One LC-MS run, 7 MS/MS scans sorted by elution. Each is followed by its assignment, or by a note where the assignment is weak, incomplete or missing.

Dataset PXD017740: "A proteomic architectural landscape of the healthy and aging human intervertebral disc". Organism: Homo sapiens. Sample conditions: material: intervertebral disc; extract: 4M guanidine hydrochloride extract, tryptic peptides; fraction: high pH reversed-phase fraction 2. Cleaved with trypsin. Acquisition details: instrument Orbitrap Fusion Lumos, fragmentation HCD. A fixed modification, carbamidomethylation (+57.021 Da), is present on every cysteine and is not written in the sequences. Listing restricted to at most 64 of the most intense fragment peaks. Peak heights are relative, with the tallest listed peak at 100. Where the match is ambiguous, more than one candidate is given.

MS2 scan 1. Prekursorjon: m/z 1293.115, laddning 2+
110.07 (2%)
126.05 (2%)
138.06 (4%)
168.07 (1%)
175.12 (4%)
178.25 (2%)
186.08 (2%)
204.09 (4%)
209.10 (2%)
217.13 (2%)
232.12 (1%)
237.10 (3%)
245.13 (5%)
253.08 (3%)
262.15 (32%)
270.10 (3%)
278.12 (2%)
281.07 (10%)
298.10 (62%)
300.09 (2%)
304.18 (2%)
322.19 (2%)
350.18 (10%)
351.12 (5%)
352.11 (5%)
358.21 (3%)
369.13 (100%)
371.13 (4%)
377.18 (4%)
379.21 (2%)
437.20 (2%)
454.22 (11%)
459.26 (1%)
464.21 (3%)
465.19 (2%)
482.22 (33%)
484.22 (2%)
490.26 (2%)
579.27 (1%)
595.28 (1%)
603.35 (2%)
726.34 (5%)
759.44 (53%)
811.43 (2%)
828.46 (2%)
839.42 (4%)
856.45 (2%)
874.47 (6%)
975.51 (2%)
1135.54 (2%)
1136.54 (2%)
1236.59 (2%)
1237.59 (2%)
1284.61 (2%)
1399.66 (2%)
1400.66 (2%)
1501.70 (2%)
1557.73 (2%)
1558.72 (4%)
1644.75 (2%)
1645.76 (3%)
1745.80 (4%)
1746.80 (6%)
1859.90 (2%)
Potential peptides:
* CHALPFITSGTYTCTN(+0.98)GVLLDSR picked at isotope +1 - 0.90
Molecular formula: C111H174N30O37S2; Residues whose order the peaks leave open: C1-H2, G10-T11, G17-V18
Peaks accounted for:
110.07 (2%) "H immonium"
126.05 (2%) "unassigned"
138.06 (4%) "unassigned"
168.07 (1%) "unassigned"
175.12 (4%) "y1"
178.25 (2%) "unassigned"
186.08 (2%) "unassigned"
204.09 (4%) "unassigned"
209.10 (2%) "int. HA"
217.13 (2%) "unassigned"
232.12 (1%) "unassigned"
237.10 (3%) "unassigned"
245.13 (5%) "y2-NH3"
253.08 (3%) "unassigned"
262.15 (32%) "y2"
270.10 (3%) "a2"
278.12 (2%) "unassigned"
281.07 (10%) "unassigned"
298.10 (62%) "b2"
300.09 (2%) "unassigned"
304.18 (2%) "unassigned"
322.19 (2%) "int. HAL"
350.18 (10%) "unassigned"
351.12 (5%) "b3-H2O"
352.11 (5%) "unassigned"
358.21 (3%) "int. LPF"
369.13 (100%) "b3"
371.13 (4%) "unassigned"
377.18 (4%) "y3"
379.21 (2%) "unassigned"
437.20 (2%) "unassigned"
454.22 (11%) "a4"
459.26 (1%) "int. PFIT"
464.21 (3%) "b4-H2O"
465.19 (2%) "unassigned"
482.22 (33%) "b4"
484.22 (2%) "unassigned"
490.26 (2%) "y4"
579.27 (1%) "b5"
595.28 (1%) "unassigned"
603.35 (2%) "y5"
726.34 (5%) "b6"
759.44 (53%) "y7"
811.43 (2%) "a7"
828.46 (2%) "unassigned"
839.42 (4%) "b7"
856.45 (2%) "y8-H2O"
874.47 (6%) "y8"
975.51 (2%) "y9"
1135.54 (2%) "y10"
1136.54 (2%) "y10 isotope"
1236.59 (2%) "y11"
1237.59 (2%) "y11 isotope"
1284.61 (2%) "unassigned"
1399.66 (2%) "y12"
1400.66 (2%) "y12 isotope"
1501.70 (2%) "unassigned"
1557.73 (2%) "y14"
1558.72 (4%) "y14 isotope"
1644.75 (2%) "y15"
1645.76 (3%) "y15 isotope"
1745.80 (4%) "y16"
1746.80 (6%) "y16 isotope"
1859.90 (2%) "unassigned"

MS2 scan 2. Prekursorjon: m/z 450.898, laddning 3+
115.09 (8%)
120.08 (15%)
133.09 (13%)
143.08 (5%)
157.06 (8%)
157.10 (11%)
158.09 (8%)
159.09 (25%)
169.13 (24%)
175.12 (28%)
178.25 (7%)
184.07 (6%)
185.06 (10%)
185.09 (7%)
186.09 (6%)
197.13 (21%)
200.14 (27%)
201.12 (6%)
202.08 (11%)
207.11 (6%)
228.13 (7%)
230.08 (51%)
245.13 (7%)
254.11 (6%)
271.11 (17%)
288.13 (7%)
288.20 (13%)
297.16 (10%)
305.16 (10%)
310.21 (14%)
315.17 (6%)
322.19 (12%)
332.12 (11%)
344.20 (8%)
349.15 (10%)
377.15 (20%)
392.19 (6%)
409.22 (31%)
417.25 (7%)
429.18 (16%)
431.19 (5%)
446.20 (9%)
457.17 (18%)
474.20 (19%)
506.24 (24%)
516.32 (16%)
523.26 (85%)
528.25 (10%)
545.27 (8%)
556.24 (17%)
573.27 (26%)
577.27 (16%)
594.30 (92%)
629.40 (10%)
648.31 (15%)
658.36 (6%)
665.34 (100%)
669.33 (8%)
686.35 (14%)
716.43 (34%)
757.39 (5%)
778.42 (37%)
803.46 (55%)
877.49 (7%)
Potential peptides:
* NN(+0.98)FPVLAANSFR - 0.90
* N(+0.98)NFPVLAANSFR - 0.10
Molecular formula: C61H91N17O18; Residues whose order the peaks leave open: N1-N2
Peaks accounted for for the first candidate:
115.09 (8%) "int. AA-CO"
120.08 (15%) "F immonium"
133.09 (13%) "unassigned"
143.08 (5%) "int. AA"
157.06 (8%) "unassigned"
157.10 (11%) "unassigned"
158.09 (8%) "y1-NH3"
159.09 (25%) "unassigned"
169.13 (24%) "int. PV-CO"
175.12 (28%) "y1"
178.25 (7%) "unassigned"
184.07 (6%) "unassigned"
185.06 (10%) "unassigned"
185.09 (7%) "unassigned"
186.09 (6%) "int. AN"
197.13 (21%) "int. PV"
200.14 (27%) "unassigned"
201.12 (6%) "unassigned"
202.08 (11%) "a2"
207.11 (6%) "unassigned"
228.13 (7%) "unassigned"
230.08 (51%) "b2"
245.13 (7%) "int. FP"
254.11 (6%) "unassigned"
271.11 (17%) "unassigned"
288.13 (7%) "unassigned"
288.20 (13%) "unassigned"
297.16 (10%) "unassigned"
305.16 (10%) "y2-NH3"
310.21 (14%) "int. PVL"
315.17 (6%) "unassigned"
322.19 (12%) "y2"
332.12 (11%) "unassigned"
344.20 (8%) "int. FPV"
349.15 (10%) "a3"
377.15 (20%) "b3"
392.19 (6%) "y3-NH3"
409.22 (31%) "y3"
417.25 (7%) "unassigned"
429.18 (16%) "unassigned"
431.19 (5%) "unassigned"
446.20 (9%) "a4"
457.17 (18%) "b4-NH3"
474.20 (19%) "b4"
506.24 (24%) "y4-NH3"
516.32 (16%) "unassigned"
523.26 (85%) "y4"
528.25 (10%) "unassigned"
545.27 (8%) "a5"
556.24 (17%) "b5-NH3"
573.27 (26%) "b5"
577.27 (16%) "y5-NH3"
594.30 (92%) "y5"
629.40 (10%) "unassigned"
648.31 (15%) "y6-NH3"
658.36 (6%) "a6"
665.34 (100%) "y6"
669.33 (8%) "b6-NH3"
686.35 (14%) "b6"
716.43 (34%) "unassigned"
757.39 (5%) "b7"
778.42 (37%) "y7"
803.46 (55%) "unassigned"
877.49 (7%) "y8"

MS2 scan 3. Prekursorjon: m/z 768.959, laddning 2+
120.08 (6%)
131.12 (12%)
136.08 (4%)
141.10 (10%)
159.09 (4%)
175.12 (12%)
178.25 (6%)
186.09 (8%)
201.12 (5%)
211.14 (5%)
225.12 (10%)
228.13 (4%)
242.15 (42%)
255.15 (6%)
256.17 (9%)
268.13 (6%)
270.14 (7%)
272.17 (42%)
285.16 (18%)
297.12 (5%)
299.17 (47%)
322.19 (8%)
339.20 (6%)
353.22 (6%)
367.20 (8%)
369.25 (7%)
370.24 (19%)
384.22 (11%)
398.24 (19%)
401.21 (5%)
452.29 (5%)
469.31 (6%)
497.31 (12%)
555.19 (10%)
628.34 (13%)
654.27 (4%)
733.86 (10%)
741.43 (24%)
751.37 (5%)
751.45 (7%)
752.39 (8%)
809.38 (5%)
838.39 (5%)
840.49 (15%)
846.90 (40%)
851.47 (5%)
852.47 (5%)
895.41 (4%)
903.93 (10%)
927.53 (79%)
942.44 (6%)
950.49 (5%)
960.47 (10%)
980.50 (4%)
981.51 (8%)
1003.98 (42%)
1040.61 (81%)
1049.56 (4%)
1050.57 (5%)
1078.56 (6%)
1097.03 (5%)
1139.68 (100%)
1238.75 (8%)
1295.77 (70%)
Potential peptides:
* IQGVVISVINLEPR - 0.99
Molecular formula: C69H121N19O20; Residues whose order the peaks leave open: I1-Q2, N10-L11
Peaks accounted for:
120.08 (6%) "unassigned"
131.12 (12%) "unassigned"
136.08 (4%) "unassigned"
141.10 (10%) "unassigned"
159.09 (4%) "unassigned"
175.12 (12%) "y1"
178.25 (6%) "unassigned"
186.09 (8%) "int. QG"
201.12 (5%) "int. IS"
211.14 (5%) "unassigned"
225.12 (10%) "b2-NH3"
228.13 (4%) "int. IN"
242.15 (42%) "b2"
255.15 (6%) "y2-NH3"
256.17 (9%) "int. GVV"
268.13 (6%) "unassigned"
270.14 (7%) "unassigned"
272.17 (42%) "y2"
285.16 (18%) "int. QGV"
297.12 (5%) "unassigned"
299.17 (47%) "b3"
322.19 (8%) "unassigned"
339.20 (6%) "unassigned"
353.22 (6%) "unassigned"
367.20 (8%) "unassigned"
369.25 (7%) "int. GVVI"
370.24 (19%) "a4"
384.22 (11%) "int. QGVV"
398.24 (19%) "b4"
401.21 (5%) "y3"
452.29 (5%) "unassigned"
469.31 (6%) "a5"
497.31 (12%) "b5"
555.19 (10%) "unassigned"
628.34 (13%) "y5"
654.27 (4%) "unassigned"
733.86 (10%) "unassigned"
741.43 (24%) "y6"
751.37 (5%) "unassigned"
751.45 (7%) "unassigned"
752.39 (8%) "unassigned"
809.38 (5%) "unassigned"
838.39 (5%) "unassigned"
840.49 (15%) "y7"
846.90 (40%) "unassigned"
851.47 (5%) "unassigned"
852.47 (5%) "unassigned"
895.41 (4%) "unassigned"
903.93 (10%) "unassigned"
927.53 (79%) "y8"
942.44 (6%) "unassigned"
950.49 (5%) "unassigned"
960.47 (10%) "unassigned"
980.50 (4%) "unassigned"
981.51 (8%) "unassigned"
1003.98 (42%) "unassigned"
1040.61 (81%) "y9"
1049.56 (4%) "unassigned"
1050.57 (5%) "unassigned"
1078.56 (6%) "unassigned"
1097.03 (5%) "unassigned"
1139.68 (100%) "y10"
1238.75 (8%) "y11"
1295.77 (70%) "y12"

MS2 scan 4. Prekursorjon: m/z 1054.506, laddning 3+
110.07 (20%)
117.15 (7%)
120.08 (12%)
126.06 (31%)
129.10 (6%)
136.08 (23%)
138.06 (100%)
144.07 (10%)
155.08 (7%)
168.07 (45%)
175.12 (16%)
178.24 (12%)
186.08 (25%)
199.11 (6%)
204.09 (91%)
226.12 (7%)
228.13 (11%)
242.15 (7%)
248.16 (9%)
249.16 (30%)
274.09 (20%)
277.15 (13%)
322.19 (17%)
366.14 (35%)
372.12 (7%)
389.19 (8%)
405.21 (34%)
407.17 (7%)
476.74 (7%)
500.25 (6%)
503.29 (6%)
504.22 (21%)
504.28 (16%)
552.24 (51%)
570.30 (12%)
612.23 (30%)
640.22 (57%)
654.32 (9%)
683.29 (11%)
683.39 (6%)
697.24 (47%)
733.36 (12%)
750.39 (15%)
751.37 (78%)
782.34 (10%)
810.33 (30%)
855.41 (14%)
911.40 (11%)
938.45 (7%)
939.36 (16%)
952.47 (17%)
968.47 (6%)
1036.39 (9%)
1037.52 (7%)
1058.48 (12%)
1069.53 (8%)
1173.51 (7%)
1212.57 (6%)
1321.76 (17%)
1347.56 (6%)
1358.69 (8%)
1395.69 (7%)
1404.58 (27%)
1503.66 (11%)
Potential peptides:
* YIQVVYLHNNN(+0.98)ISVVGSSDFCPPGHN(+0.98)TK - 0.20
* YIQVVYLHN(+0.98)NNISVVGSSDFCPPGHN(+0.98)TK - 0.20
* YIQVVYLHNN(+0.98)NISVVGSSDFCPPGHN(+0.98)TK - 0.15
* YIQVVYLHNNNISVVGSSDFCPPGHN(+0.98)TK picked at isotope +1 - 0.15
Peaks accounted for for the first candidate:
110.07 (20%) "H immonium"
117.15 (7%) "unassigned"
120.08 (12%) "F immonium"
126.06 (31%) "unassigned"
129.10 (6%) "y1-H2O"
136.08 (23%) "Y immonium"
138.06 (100%) "unassigned"
144.07 (10%) "unassigned"
155.08 (7%) "unassigned"
168.07 (45%) "unassigned"
175.12 (16%) "unassigned"
178.24 (12%) "unassigned"
186.08 (25%) "unassigned"
199.11 (6%) "unassigned"
204.09 (91%) "unassigned"
226.12 (7%) "unassigned"
228.13 (11%) "unassigned"
242.15 (7%) "unassigned"
248.16 (9%) "y2"
249.16 (30%) "a2"
274.09 (20%) "unassigned"
277.15 (13%) "b2"
322.19 (17%) "unassigned"
366.14 (35%) "unassigned"
372.12 (7%) "unassigned"
389.19 (8%) "int. PPGH"
405.21 (34%) "b3"
407.17 (7%) "int. PGHN(+0.98)"
476.74 (7%) "unassigned"
500.25 (6%) "y4"
503.29 (6%) "unassigned"
504.22 (21%) "int. PPGHN(+0.98)"
504.28 (16%) "b4"
552.24 (51%) "unassigned"
570.30 (12%) "unassigned"
612.23 (30%) "unassigned"
640.22 (57%) "unassigned"
654.32 (9%) "y6"
683.29 (11%) "unassigned"
683.39 (6%) "unassigned"
697.24 (47%) "unassigned"
733.36 (12%) "y7-H2O"
750.39 (15%) "unassigned"
751.37 (78%) "y7"
782.34 (10%) "unassigned"
810.33 (30%) "unassigned"
855.41 (14%) "unassigned"
911.40 (11%) "y8"
938.45 (7%) "unassigned"
939.36 (16%) "unassigned"
952.47 (17%) "unassigned"
968.47 (6%) "unassigned"
1036.39 (9%) "unassigned"
1037.52 (7%) "unassigned"
1058.48 (12%) "y9"
1069.53 (8%) "unassigned"
1173.51 (7%) "y10"
1212.57 (6%) "unassigned"
1321.76 (17%) "unassigned"
1347.56 (6%) "y12"
1358.69 (8%) "unassigned"
1395.69 (7%) "unassigned"
1404.58 (27%) "y13"
1503.66 (11%) "y14"

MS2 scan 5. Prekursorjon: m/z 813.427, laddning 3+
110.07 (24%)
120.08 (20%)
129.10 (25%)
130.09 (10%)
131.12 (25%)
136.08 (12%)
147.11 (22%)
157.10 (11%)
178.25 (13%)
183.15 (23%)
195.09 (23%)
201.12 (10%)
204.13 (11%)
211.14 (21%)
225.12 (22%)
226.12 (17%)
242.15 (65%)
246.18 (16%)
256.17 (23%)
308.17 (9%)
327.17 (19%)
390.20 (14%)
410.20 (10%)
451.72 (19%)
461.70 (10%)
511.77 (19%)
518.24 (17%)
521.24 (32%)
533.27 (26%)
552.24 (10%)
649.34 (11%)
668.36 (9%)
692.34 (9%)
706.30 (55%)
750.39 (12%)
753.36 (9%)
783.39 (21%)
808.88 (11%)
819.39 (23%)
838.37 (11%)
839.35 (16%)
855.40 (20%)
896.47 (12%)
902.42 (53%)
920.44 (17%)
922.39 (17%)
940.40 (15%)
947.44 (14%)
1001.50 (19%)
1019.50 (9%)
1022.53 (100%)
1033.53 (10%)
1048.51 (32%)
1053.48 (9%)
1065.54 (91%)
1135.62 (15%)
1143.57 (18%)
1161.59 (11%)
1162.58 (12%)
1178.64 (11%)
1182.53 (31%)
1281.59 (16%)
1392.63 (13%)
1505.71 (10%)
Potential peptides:
* LQPQTTYDITVLPIYK(+43.01)MGEGK - 0.90
Molecular formula: C110H176N26O34S; Residues whose order the peaks leave open: L1-Q2, P3-D8, I9-L12, P13-I14, G18-E19
Peaks accounted for:
110.07 (24%) "unassigned"
120.08 (20%) "unassigned"
129.10 (25%) "y1-H2O"
130.09 (10%) "y1-NH3"
131.12 (25%) "unassigned"
136.08 (12%) "Y immonium"
147.11 (22%) "y1"
157.10 (11%) "unassigned"
178.25 (13%) "unassigned"
183.15 (23%) "unassigned"
195.09 (23%) "unassigned"
201.12 (10%) "unassigned"
204.13 (11%) "y2"
211.14 (21%) "unassigned"
225.12 (22%) "b2-NH3"
226.12 (17%) "unassigned"
242.15 (65%) "b2"
246.18 (16%) "unassigned"
256.17 (23%) "unassigned"
308.17 (9%) "unassigned"
327.17 (19%) "int. PQT"
390.20 (14%) "y4"
410.20 (10%) "unassigned"
451.72 (19%) "unassigned"
461.70 (10%) "unassigned"
511.77 (19%) "unassigned"
518.24 (17%) "unassigned"
521.24 (32%) "y5"
533.27 (26%) "y9 2+"
552.24 (10%) "unassigned"
649.34 (11%) "unassigned"
668.36 (9%) "unassigned"
692.34 (9%) "y6"
706.30 (55%) "int. PQTTYD"
750.39 (12%) "unassigned"
753.36 (9%) "unassigned"
783.39 (21%) "unassigned"
808.88 (11%) "unassigned"
819.39 (23%) "unassigned"
838.37 (11%) "y7-NH3"
839.35 (16%) "unassigned"
855.40 (20%) "y7"
896.47 (12%) "unassigned"
902.42 (53%) "unassigned"
920.44 (17%) "unassigned"
922.39 (17%) "unassigned"
940.40 (15%) "unassigned"
947.44 (14%) "b8"
1001.50 (19%) "unassigned"
1019.50 (9%) "unassigned"
1022.53 (100%) "unassigned"
1033.53 (10%) "unassigned"
1048.51 (32%) "y9-NH3"
1053.48 (9%) "unassigned"
1065.54 (91%) "y9"
1135.62 (15%) "unassigned"
1143.57 (18%) "b10-H2O"
1161.59 (11%) "unassigned"
1162.58 (12%) "unassigned"
1178.64 (11%) "unassigned"
1182.53 (31%) "unassigned"
1281.59 (16%) "unassigned"
1392.63 (13%) "unassigned"
1505.71 (10%) "unassigned"

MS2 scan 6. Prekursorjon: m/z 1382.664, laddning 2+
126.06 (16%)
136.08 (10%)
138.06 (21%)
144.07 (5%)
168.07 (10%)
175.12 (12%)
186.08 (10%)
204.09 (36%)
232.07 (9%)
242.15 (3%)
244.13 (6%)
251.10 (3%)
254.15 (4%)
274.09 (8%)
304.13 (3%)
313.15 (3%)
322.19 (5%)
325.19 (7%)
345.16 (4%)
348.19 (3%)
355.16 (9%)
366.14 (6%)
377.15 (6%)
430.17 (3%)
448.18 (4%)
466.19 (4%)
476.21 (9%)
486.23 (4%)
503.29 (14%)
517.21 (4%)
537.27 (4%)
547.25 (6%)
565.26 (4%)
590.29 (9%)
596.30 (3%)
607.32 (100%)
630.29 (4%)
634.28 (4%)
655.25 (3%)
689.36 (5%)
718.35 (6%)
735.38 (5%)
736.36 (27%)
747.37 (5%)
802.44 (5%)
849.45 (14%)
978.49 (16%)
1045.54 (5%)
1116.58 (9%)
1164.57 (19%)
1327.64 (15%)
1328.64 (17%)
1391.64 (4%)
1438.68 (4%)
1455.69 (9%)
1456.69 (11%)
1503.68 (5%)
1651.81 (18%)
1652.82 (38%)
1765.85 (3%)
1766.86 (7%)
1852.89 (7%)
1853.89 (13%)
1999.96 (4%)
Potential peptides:
* ASYSGVSLFSNPVQYWEIQ(+0.98)PSTFR - 0.98
Molecular formula: C128H182N30O39; Residues whose order the peaks leave open: A1-G5, S7-L8, P12-V13, P20-T22
Peaks accounted for:
126.06 (16%) "unassigned"
136.08 (10%) "Y immonium"
138.06 (21%) "unassigned"
144.07 (5%) "unassigned"
168.07 (10%) "unassigned"
175.12 (12%) "y1"
186.08 (10%) "unassigned"
204.09 (36%) "unassigned"
232.07 (9%) "unassigned"
242.15 (3%) "unassigned"
244.13 (6%) "int. SGV"
251.10 (3%) "int. SY"
254.15 (4%) "unassigned"
274.09 (8%) "unassigned"
304.13 (3%) "b3-H2O"
313.15 (3%) "unassigned"
322.19 (5%) "y2"
325.19 (7%) "int. PVQ"
345.16 (4%) "unassigned"
348.19 (3%) "int. SLF"
355.16 (9%) "unassigned"
366.14 (6%) "unassigned"
377.15 (6%) "unassigned"
430.17 (3%) "unassigned"
448.18 (4%) "b5-H2O"
466.19 (4%) "b5"
476.21 (9%) "unassigned"
486.23 (4%) "unassigned"
503.29 (14%) "unassigned"
517.21 (4%) "unassigned"
537.27 (4%) "a6"
547.25 (6%) "b6-H2O"
565.26 (4%) "b6"
590.29 (9%) "y5-NH3"
596.30 (3%) "unassigned"
607.32 (100%) "y5"
630.29 (4%) "unassigned"
634.28 (4%) "b7-H2O"
655.25 (3%) "unassigned"
689.36 (5%) "unassigned"
718.35 (6%) "y6-H2O"
735.38 (5%) "unassigned"
736.36 (27%) "y6"
747.37 (5%) "b8-H2O"
802.44 (5%) "unassigned"
849.45 (14%) "y7"
978.49 (16%) "y8"
1045.54 (5%) "unassigned"
1116.58 (9%) "unassigned"
1164.57 (19%) "y9"
1327.64 (15%) "y10"
1328.64 (17%) "y10 isotope"
1391.64 (4%) "unassigned"
1438.68 (4%) "y11-NH3"
1455.69 (9%) "y11"
1456.69 (11%) "y11 isotope"
1503.68 (5%) "unassigned"
1651.81 (18%) "y13"
1652.82 (38%) "unassigned"
1765.85 (3%) "y14"
1766.86 (7%) "unassigned"
1852.89 (7%) "y15"
1853.89 (13%) "y15 isotope"
1999.96 (4%) "y16"

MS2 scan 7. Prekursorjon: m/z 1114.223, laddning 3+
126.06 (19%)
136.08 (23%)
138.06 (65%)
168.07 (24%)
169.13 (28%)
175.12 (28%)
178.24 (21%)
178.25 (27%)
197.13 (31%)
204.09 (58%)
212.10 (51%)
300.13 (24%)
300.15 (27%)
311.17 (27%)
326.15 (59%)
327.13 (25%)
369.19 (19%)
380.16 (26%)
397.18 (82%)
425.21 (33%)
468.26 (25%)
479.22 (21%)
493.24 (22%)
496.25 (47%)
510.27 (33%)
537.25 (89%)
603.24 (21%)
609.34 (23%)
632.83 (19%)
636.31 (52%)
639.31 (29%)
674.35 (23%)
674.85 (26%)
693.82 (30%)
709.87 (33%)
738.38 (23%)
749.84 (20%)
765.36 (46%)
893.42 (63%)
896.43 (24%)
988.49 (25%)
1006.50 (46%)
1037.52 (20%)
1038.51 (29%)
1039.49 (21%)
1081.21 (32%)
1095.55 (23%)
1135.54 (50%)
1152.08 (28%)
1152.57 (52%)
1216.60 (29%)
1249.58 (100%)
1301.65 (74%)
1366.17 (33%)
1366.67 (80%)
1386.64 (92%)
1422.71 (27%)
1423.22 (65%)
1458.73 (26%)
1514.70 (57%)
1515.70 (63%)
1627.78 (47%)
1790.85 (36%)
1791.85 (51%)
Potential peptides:
* VPNNALEGLENLTALYLQHNEIQEVGSSMR picked at isotope +1 - 0.90
Molecular formula: C143H231N41O49S; Residues whose order the peaks leave open: V1-P2, G8-L9, N11-L12, T13-L15, G26-M29
Peaks accounted for:
126.06 (19%) "unassigned"
136.08 (23%) "Y immonium"
138.06 (65%) "unassigned"
168.07 (24%) "unassigned"
169.13 (28%) "a2"
175.12 (28%) "y1"
178.24 (21%) "unassigned"
178.25 (27%) "unassigned"
197.13 (31%) "b2"
204.09 (58%) "unassigned"
212.10 (51%) "int. PN"
300.13 (24%) "int. NNA"
300.15 (27%) "int. LEG"
311.17 (27%) "b3"
326.15 (59%) "int. PNN"
327.13 (25%) "unassigned"
369.19 (19%) "unassigned"
380.16 (26%) "unassigned"
397.18 (82%) "int. PNNA"
425.21 (33%) "b4"
468.26 (25%) "a5"
479.22 (21%) "b5-NH3"
493.24 (22%) "unassigned"
496.25 (47%) "b5"
510.27 (33%) "int. PNNAL"
537.25 (89%) "y5"
603.24 (21%) "unassigned"
609.34 (23%) "b6"
632.83 (19%) "unassigned"
636.31 (52%) "y6"
639.31 (29%) "int. PNNALE"
674.35 (23%) "unassigned"
674.85 (26%) "unassigned"
693.82 (30%) "y12 2+"
709.87 (33%) "unassigned"
738.38 (23%) "b7"
749.84 (20%) "unassigned"
765.36 (46%) "y7"
893.42 (63%) "y8"
896.43 (24%) "unassigned"
988.49 (25%) "y9-H2O"
1006.50 (46%) "y9"
1037.52 (20%) "b10"
1038.51 (29%) "y18 2+"
1039.49 (21%) "unassigned"
1081.21 (32%) "unassigned"
1095.55 (23%) "unassigned"
1135.54 (50%) "y10"
1152.08 (28%) "y20 2+"
1152.57 (52%) "y20 2+ isotope"
1216.60 (29%) "y21 2+"
1249.58 (100%) "y11"
1301.65 (74%) "y23 2+"
1366.17 (33%) "y24 2+"
1366.67 (80%) "y24 2+ isotope"
1386.64 (92%) "y12"
1422.71 (27%) "y25 2+"
1423.22 (65%) "y25 2+ isotope"
1458.73 (26%) "unassigned"
1514.70 (57%) "y13"
1515.70 (63%) "y13 isotope"
1627.78 (47%) "y14"
1790.85 (36%) "y15"
1791.85 (51%) "y15 isotope"